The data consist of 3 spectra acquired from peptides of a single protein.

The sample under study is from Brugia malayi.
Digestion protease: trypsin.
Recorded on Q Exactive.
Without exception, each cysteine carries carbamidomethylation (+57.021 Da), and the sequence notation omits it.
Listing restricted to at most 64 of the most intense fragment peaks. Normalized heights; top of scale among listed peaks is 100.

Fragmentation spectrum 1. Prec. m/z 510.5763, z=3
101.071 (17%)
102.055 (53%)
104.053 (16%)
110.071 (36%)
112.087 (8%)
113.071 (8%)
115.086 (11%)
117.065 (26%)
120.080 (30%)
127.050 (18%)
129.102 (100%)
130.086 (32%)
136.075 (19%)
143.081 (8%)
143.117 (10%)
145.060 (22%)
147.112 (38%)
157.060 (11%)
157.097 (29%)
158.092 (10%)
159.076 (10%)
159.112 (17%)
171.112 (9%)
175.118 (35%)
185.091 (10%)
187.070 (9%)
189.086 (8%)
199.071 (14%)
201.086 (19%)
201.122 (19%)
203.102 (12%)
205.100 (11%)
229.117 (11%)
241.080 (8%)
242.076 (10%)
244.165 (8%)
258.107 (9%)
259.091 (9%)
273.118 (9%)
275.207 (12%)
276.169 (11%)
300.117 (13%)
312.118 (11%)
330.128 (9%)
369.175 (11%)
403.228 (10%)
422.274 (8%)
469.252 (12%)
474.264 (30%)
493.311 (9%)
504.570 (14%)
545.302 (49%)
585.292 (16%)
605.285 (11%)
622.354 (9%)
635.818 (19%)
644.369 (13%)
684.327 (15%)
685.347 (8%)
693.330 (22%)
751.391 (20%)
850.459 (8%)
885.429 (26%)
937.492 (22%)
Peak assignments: y1 = 147.112, y2 = 275.207, y3 = 422.274, y4 = 493.311, y5 = 622.354, y6 = 751.391, y7 = 850.459, y8 = 937.492, y8++ = 469.252, y10++ = 585.292, y11++ = 635.818, y12++ = 693.330, b2 = 145.060, y1-H2O = 129.102, y1-NH3 = 130.086, y12-H2O++ = 684.327, b2-H2O = 127.050, b3-H2O = 242.076, a2 = 117.065, precursor-H2O+++ = 504.570, internal EEA-H2O = 312.118, internal EEA = 330.128, immonium E = 102.055, immonium M = 104.053, immonium F = 120.080
First choice: GSDTTMSVEEAFKK
ID confidence: very strong

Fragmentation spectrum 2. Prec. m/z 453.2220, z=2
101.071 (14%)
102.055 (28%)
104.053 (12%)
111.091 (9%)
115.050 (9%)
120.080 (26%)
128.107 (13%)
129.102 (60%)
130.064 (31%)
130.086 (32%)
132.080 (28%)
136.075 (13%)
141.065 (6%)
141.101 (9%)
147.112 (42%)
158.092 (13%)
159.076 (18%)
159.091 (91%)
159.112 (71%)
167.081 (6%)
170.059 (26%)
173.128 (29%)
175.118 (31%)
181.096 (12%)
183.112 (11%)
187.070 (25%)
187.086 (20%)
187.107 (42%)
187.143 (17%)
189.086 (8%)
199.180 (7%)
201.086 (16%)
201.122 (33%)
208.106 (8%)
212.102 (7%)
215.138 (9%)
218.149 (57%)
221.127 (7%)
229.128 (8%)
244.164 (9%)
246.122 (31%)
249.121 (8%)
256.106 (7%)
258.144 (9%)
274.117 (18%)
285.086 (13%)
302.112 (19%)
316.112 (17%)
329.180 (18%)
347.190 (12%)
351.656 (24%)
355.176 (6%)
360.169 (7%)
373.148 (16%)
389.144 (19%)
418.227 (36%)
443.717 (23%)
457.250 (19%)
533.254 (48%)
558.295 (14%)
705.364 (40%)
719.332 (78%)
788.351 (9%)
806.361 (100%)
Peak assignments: y1 = 147.112, y2 = 218.149, y3 = 347.190, y4 = 418.227, y5 = 533.254, y6 = 719.332, y6++ = 360.169, y7 = 806.361, b2 = 187.107, y1-H2O = 129.102, y1-NH3 = 130.086, y2-NH3 = 201.122, y3-H2O = 329.180, y6-NH3++ = 351.656, y7-H2O = 788.351, b3-H2O = 355.176, a2 = 159.112, internal DA-CO = 159.076, internal DA = 187.070, internal AE = 201.086, internal SW-CO = 246.122, internal SW-H2O = 256.106, internal SW = 274.117, internal WD = 302.112, internal DAE = 316.112, internal WDA = 373.148, internal SWD = 389.144, immonium E = 102.055, immonium W = 159.091
First choice: VSWDAEAK
ID confidence: very strong

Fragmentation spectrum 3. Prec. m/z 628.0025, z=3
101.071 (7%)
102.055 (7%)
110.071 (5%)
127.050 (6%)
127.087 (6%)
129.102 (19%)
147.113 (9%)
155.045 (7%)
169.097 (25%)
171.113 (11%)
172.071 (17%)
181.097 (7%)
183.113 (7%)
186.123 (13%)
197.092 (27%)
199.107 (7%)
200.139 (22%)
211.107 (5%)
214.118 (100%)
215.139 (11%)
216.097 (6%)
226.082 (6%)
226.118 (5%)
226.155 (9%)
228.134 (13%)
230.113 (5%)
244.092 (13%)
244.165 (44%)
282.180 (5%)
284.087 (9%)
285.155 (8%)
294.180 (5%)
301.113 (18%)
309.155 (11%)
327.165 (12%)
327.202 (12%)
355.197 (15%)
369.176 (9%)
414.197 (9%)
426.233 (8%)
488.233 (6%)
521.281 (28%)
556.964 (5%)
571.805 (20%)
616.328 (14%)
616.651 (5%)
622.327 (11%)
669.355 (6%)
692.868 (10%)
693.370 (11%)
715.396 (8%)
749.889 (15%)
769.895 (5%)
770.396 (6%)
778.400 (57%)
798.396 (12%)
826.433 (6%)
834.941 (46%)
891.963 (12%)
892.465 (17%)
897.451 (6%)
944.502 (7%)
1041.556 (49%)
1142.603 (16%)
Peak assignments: y1 = 147.113, y2 = 244.165, y4 = 488.233, y5 = 616.328, y6 = 715.396, y8 = 944.502, y9 = 1041.556, y9++ = 521.281, y10 = 1142.603, y10++ = 571.805, y12++ = 692.868, y13++ = 749.889, y14++ = 778.400, y15++ = 834.941, y15+++ = 556.964, y16++ = 891.963, b2 = 214.118, b3 = 327.202, y1-H2O = 129.102, y2-H2O = 226.155, y3-H2O = 355.197, y7-NH3 = 826.433, b2-NH3 = 197.092, a2 = 186.123, precursor-NH3+++ = 622.327, internal LG = 171.113, internal GN = 172.071, internal TP-H2O = 181.097, internal TP = 199.107, internal NL-CO = 200.139, internal LT = 215.139, internal NE-CO = 216.097, internal NE-H2O = 226.082, internal NL = 228.134, internal TQ = 230.113, internal NE = 244.092, internal NLG = 285.155, internal GNE = 301.113, internal PTQ-H2O = 309.155, internal PTQ = 327.165, internal LGNE = 414.197, internal PTQV = 426.233, internal PTQVKD = 669.355, immonium Q = 101.071, immonium E = 102.055, y12++ iso1 = 693.370, y16++ iso1 = 892.465
First choice: VNLGNELTPTQVKDEPK
ID confidence: very strong

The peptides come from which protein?
Bm3952, isoform b (Bm1_41005, A0A0H5SCA5).

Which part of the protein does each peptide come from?
GSDTTMSVEEAFKK (41-54), VNLGNELTPTQVKDEPK (80-96), VSWDAEAK (97-104).

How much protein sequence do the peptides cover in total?
39 of the 230 residues, or 17%.